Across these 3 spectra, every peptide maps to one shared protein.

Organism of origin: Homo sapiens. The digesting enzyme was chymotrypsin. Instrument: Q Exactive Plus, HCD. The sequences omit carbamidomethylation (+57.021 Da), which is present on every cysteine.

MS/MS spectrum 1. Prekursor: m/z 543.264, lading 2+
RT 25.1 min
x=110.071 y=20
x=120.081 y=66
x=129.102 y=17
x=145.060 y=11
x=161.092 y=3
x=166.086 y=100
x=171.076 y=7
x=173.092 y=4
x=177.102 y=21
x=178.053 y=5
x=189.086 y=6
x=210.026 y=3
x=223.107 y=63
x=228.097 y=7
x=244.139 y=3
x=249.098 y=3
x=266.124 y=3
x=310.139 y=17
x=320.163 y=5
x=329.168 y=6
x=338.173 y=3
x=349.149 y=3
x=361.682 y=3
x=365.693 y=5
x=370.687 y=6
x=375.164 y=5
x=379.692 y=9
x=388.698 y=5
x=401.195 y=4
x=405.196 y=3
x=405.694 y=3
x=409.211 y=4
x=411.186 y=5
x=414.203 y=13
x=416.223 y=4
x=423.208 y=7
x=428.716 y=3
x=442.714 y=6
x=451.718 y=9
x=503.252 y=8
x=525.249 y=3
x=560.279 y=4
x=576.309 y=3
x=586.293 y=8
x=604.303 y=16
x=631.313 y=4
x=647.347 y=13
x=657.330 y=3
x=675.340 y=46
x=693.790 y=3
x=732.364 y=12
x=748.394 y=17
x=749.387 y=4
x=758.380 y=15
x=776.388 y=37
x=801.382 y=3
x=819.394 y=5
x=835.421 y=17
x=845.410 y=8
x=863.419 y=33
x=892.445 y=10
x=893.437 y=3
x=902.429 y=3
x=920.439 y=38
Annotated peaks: 166.086 = y1 +F | 223.107 = y2 +G | 310.139 = y3 +S | 411.186 = y4 +T | 244.139 = b2 +SR | 416.223 = b4 +AT | 503.252 = b5 +S | 604.303 = b6 +T | 675.340 = b7 +A | 338.173 = b7^2 | 776.388 = b8 +T | 388.698 = b8^2 | 863.419 = b9 +S | 920.439 = b10 +G | 586.293 = b6-H2O | 657.330 = b7-H2O | 329.168 = b7-H2O^2 | 758.380 = b8-H2O | 379.692 = b8-H2O^2 | 845.410 = b9-H2O | 423.208 = b9-H2O^2 | 902.429 = b10-H2O | 451.718 = b10-H2O^2 | 576.309 = a6 | 647.347 = a7 | 748.394 = a8 | 835.421 = a9 | 892.445 = a10 | 145.060 = int SG | 161.092 = int TS-CO | 171.076 = int TS-H2O | 173.092 = int AT | 189.086 = int TS | 120.081 = imm. F
Best match: SRATSTATSGF
Match probability: 0.99

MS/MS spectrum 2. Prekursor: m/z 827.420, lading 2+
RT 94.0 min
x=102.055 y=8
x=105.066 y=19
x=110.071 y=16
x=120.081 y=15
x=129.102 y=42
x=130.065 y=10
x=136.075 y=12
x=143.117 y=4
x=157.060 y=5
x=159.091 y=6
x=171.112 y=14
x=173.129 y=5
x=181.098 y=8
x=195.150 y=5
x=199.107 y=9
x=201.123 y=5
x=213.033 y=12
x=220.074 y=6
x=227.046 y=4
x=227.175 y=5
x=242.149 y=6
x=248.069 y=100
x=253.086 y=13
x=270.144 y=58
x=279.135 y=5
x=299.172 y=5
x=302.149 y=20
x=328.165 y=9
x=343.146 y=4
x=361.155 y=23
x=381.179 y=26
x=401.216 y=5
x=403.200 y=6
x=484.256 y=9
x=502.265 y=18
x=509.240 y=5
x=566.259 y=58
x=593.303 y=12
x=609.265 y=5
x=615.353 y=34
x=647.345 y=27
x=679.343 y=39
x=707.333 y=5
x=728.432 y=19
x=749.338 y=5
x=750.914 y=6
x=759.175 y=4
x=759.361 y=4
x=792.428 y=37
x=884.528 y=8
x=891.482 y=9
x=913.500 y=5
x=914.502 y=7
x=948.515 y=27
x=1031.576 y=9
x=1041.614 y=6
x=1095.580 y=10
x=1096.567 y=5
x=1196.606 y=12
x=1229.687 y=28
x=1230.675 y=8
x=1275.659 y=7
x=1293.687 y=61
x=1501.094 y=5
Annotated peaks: 253.086 = y2 +SM[+15.9949] | 381.179 = y3 +K | 509.240 = y4 +Q | 566.259 = y5 +G | 679.343 = y6 +I | 792.428 = y7 +I | 948.515 = y9 +GV | 1095.580 = y10 +F | 1293.687 = y12 +PT | 647.345 = y12^2 | 248.069 = b2 +SC | 361.155 = b3 +L | 102.055 = y1-CH4SO | 728.432 = y7-CH4SO | 1229.687 = y12-CH4SO | 343.146 = b3-H2O | 220.074 = a2 | 143.117 = int IG-CO | 171.112 = int IG | 181.098 = int PT-H2O | 199.107 = int PT | 227.175 = int II | 299.172 = int IGQ | 401.216 = int GQKS | 403.200 = int PTFG | 502.265 = int PTFGV | 615.353 = int PTFGVI | 120.081 = imm. F
Best match: SCLPTFGVIIGQKSM[+15.9949]
Match probability: 0.99

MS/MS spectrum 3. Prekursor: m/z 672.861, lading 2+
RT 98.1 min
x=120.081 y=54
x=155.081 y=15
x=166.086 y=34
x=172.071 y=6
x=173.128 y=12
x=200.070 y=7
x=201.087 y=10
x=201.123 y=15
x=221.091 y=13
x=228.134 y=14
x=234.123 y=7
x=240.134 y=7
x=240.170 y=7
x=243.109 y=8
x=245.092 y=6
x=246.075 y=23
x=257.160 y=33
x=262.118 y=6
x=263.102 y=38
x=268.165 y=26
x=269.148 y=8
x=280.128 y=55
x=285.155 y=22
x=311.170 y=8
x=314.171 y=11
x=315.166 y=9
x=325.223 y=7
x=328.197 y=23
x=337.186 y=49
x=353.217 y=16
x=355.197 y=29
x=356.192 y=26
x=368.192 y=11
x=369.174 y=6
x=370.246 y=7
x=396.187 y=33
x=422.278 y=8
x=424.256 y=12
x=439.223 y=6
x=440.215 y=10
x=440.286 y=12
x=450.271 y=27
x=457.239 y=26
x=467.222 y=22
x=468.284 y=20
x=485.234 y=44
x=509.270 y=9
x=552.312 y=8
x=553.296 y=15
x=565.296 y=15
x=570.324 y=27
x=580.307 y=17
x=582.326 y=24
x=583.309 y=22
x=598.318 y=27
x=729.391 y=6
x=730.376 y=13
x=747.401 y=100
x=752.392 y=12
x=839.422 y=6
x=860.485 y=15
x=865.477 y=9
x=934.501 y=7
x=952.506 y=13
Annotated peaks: 166.086 = y1 +F | 280.128 = y2 +N | 747.401 = y7 | 860.485 = y8 +I | 172.071 = b3 +GGG | 285.155 = b4 +L | 356.192 = b5 +A | 485.234 = b6 +E | 598.318 = b7 +I | 752.392 = b9 +PG | 865.477 = b10 +L | 952.506 = b11 +S | 262.118 = y2-H2O | 263.102 = y2-NH3 | 729.391 = y7-H2O | 730.376 = y7-NH3 | 467.222 = b6-H2O | 580.307 = b7-H2O | 934.501 = b11-H2O | 257.160 = a4 | 328.197 = a5 | 457.239 = a6 | 570.324 = a7 | 155.081 = int PG | 173.128 = int LS-CO | 201.087 = int AE | 201.123 = int LS | 228.134 = int IN | 268.165 = int IPG | 314.171 = int LAE | 315.166 = int SIN | 355.197 = int PGLS | 468.284 = int PGLSI | 582.326 = int PGLSIN | 120.081 = imm. F
Best match: GGGLAEIPGLSINF
Match probability: 0.99

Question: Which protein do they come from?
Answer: Peroxisomal multifunctional enzyme type 2 (HSD17B4, P51659).

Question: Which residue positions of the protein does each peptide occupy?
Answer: SRATSTATSGF (314-324), SCLPTFGVIIGQKSM (372-386), GGGLAEIPGLSINF (388-401).

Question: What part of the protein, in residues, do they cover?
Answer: Residue count: 40 covered of 736 total (5%).